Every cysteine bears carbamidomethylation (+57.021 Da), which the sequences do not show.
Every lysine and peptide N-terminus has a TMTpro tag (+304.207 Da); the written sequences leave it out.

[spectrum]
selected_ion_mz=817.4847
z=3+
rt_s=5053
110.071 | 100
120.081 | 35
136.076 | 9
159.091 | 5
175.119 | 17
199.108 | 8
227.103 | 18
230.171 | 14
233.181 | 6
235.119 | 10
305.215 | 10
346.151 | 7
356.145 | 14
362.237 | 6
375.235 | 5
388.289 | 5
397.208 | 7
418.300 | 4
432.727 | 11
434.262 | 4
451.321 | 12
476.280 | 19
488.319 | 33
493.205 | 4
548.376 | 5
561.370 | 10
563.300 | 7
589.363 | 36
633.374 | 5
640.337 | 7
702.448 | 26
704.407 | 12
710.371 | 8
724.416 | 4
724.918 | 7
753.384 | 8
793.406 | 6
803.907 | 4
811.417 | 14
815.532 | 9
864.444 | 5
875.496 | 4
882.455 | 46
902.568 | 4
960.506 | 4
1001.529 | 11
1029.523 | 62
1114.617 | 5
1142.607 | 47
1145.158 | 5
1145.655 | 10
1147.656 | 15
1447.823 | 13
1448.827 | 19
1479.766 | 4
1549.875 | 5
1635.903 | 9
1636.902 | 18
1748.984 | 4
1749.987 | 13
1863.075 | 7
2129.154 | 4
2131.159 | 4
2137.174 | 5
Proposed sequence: GNIIISTPEKWDILSR
Confidence in the match: high, 99%
Molecular formula: C99[13C]14H186N24[15N]4O31
Monoisotopic mass: 2449.4190 Da
Backbone bonds with an ion: 10 of 15
Protein's organism: Homo sapiens
Order taken from the database: P8-D12, L14-S15
Ions assigned: y1 at 175.12 | y3 at 375.24 | y4 at 488.32 | y9 at 1447.82 | y9(2+) at 724.42 | y11 at 1635.90 | y12 at 1748.98 | b1 at 362.24 | b2 at 476.28 | b3 at 589.36 | b4 at 702.45 | b5 at 815.53 | b6 at 902.57 | a3 at 561.37 | internal-PEKWD at 960.51 | imm(W) at 159.09 | intact tag at 305.22 | y9(2+) iso1 at 724.92 | y9 iso1 at 1448.83

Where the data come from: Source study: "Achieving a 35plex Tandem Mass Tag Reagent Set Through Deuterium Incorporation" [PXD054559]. The sample material stems from Homo sapiens. Conditions of this sample: material: cells. The enzyme used for digestion was trypsin. Precursors were fragmented using HCD.